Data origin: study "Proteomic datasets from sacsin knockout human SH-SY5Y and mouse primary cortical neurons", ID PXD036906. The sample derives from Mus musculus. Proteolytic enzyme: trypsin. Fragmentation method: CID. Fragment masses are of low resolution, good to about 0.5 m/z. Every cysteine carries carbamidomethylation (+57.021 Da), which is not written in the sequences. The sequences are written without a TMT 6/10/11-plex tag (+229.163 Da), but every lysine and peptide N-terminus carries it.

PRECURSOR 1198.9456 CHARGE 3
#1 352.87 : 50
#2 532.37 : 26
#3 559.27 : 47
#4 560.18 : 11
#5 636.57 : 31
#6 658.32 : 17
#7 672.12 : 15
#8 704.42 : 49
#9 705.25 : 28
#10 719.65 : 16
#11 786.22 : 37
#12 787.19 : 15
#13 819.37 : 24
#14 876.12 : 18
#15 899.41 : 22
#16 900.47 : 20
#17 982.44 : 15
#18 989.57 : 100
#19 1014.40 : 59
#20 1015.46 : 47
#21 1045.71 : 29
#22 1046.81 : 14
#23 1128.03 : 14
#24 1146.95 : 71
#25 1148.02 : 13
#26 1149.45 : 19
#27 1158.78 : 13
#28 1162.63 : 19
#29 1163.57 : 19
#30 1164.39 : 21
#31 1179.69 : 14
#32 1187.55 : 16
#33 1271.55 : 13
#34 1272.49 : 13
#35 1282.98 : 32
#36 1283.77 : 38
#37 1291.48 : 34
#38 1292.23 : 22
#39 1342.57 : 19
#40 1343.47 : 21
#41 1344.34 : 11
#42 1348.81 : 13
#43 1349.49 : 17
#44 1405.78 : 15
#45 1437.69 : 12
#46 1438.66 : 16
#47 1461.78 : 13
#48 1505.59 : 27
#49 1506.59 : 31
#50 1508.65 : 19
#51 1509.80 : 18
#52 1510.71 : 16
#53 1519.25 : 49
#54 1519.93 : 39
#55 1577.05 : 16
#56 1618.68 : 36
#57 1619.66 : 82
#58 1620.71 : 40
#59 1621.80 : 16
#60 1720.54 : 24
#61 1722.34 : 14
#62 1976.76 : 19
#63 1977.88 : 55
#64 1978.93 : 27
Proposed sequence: DVDVQIDQEAYLPEEIAGGVEIYN(deam)GDRK
P(correct): 90%
Alternatives: none
Monoisotopic mass: 3593.8143 Da; Precursor mass error: +0.2 ppm; Intensity explained: 46%; Backbone bonds with an ion: 16 of 27; From protein: V-type proton ATPase subunit E 1 (Atp6v1e1, P50518); Taxon: Mus musculus; Observed mass: 3593.815 Da; Order taken from the database: D1-D3, Q8-E9, P13-E14, E15-I16, G18-I22, G25-D26, R27-K28
What each peak is:
| m/z | ion |
|---|---|
| 352.87 | y4^2+ |
| 532.37 | y2 |
| 559.27 | b3 |
| 560.18 | b3 iso1 |
| 658.32 | b4 |
| 704.42 | y4 |
| 705.25 | y4 iso1 |
| 786.22 | b5 |
| 787.19 | b5 iso1 |
| 819.37 | y5 |
| 876.12 | y14^2+ |
| 899.41 | b6 |
| 982.44 | y6 |
| 1014.40 | b7 |
| 1015.46 | b7 iso1 |
| 1045.71 | y17^2+ |
| 1162.63 | y19^2+ |
| 1271.55 | b9 |
| 1291.48 | y21^2+ |
| 1342.57 | b10 |
| 1348.81 | y22^2+ |
| 1437.69 | y11 |
| 1505.59 | b11 |
| 1506.59 | b11 iso1 |
| 1508.65 | y12 |
| 1509.80 | y12 iso1 |
| 1519.25 | y25^2+ |
| 1618.68 | b12 |
| 1976.76 | y16 |